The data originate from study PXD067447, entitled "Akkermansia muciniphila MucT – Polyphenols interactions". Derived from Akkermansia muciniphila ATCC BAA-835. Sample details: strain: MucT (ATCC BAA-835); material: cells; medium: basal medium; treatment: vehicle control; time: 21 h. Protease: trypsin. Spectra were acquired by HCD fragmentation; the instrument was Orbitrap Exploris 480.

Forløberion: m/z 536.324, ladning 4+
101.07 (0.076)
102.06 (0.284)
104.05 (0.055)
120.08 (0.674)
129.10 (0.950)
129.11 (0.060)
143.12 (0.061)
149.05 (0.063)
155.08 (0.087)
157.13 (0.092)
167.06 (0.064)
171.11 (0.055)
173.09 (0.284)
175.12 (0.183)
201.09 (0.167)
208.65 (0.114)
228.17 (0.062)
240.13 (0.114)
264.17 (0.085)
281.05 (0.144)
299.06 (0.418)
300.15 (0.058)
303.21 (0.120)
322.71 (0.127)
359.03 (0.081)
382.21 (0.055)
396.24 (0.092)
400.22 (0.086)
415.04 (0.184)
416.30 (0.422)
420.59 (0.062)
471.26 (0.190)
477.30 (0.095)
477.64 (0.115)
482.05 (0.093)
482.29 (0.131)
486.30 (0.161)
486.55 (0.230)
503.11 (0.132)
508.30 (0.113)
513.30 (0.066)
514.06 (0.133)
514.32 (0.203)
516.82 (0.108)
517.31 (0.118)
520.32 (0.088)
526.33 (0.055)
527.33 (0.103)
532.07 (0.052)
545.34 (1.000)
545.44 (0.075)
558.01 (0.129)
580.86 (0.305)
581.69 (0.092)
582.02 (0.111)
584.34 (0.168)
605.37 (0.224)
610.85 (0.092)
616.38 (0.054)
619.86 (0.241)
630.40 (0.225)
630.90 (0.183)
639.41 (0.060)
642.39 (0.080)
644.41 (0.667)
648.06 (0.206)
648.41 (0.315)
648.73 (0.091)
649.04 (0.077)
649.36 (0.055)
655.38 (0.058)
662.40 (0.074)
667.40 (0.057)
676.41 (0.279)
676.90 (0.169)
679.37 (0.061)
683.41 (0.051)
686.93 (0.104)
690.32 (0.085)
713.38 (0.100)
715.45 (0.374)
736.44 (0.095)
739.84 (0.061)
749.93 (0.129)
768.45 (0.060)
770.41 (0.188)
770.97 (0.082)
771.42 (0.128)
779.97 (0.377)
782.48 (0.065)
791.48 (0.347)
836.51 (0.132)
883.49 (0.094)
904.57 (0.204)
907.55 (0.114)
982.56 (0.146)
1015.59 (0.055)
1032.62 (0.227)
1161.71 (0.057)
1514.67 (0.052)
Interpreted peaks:
175.12,y1
303.21,y2
416.30,y3
208.65,y3++
545.34,y4
644.41,y5
322.71,y5++
791.48,y6
396.24,y6++
904.57,y7
1032.62,y8
516.82,y8++
580.86,y9++
630.40,y10++
420.59,y10+++
686.93,y11++
715.45,y12++
477.30,y12+++
779.97,y13++
520.32,y13+++
836.51,y14++
558.01,y14+++
581.69,y15+++
907.55,y16++
605.37,y16+++
648.06,y17+++
486.30,y17++++
201.09,b2
400.22,b4
471.26,b5
584.34,b6
713.38,b7
770.41,b8
883.49,b9
982.56,b10
619.86,b12++
749.93,b14++
527.33,y4-H2O
264.17,y4-H2O++
1015.59,y8-NH3
508.30,y8-NH3++
770.97,y13-H2O++
382.21,b4-H2O
610.85,b12-H2O++
667.40,b13-H2O++
173.09,a2
532.07,precursor-NH3++++
143.12,GL-CO internal
171.11,GL internal
228.17,VK internal
300.15,LEG internal
517.31,KQLF internal
101.07,immonium Q
102.06,immonium E
120.08,immonium F
129.11,immonium R
477.64,y12+++ isotope
486.55,y17++++ isotope
582.02,y15+++ isotope
Suggested sequence: AEKAALEGLVKQLFVELKR
Match confidence: 99%
Other possibilities: none in contention
PTMs: none | Calculated mass: 2141.2572 Da | Intensity explained: 67% | Protein match: Tetratricopeptide TPR_2 repeat protein (Amuc_0544, B2UP12) | Location: 786-804 | Protein's organism: Akkermansia muciniphila | Measured neutral mass: 2141.267 Da